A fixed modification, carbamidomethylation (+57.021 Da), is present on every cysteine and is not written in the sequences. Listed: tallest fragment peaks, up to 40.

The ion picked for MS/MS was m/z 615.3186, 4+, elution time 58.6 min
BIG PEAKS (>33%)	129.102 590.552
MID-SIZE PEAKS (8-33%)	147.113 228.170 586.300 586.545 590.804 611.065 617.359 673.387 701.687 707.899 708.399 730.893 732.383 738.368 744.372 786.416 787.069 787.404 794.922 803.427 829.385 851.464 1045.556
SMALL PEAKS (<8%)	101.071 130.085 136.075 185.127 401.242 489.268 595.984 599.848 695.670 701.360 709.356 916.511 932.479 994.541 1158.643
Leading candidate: VKEDSDEQIKQLEDALKDVQK
Chance of being right: 90%
Molecular formula: C104H176N28O40; Calculated mass: 2457.2599 Da; Intensity explained: 65%; Protein: Uveal autoantigen with coiled-coil domains and ankyrin repeats (UACA, Q9BZF9); Taxon: Homo sapiens; Observed mass: 2457.245 Da; Order taken from the database: D4-I9, K10-Q11, A15-L16, V19-Q20
Peak labels: y(1) 147.11, y(4) 489.27, y(5) 617.36, y(7)^2 401.24, y(8) 916.51, y(9) 1045.56, y(10) 1158.64, y(12)^2 707.90, y(18)^3 701.36, y(19)^3 744.37, y(20)^3 787.07, y(20)^4 590.55, b(2) 228.17, b(14)^2 829.39, b(18)^3 695.67, y(1)-H2O 129.10, y(1)-NH3 130.09, precursor-NH3^4 611.07, immonium Q 101.07, y(20)^4 isotope 590.80, y(12)^2 isotope 708.40, y(20)^3 isotope 787.40

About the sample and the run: Sample source (organism): Homo sapiens. Cleavage enzyme: trypsin. Fragmentation | HCD.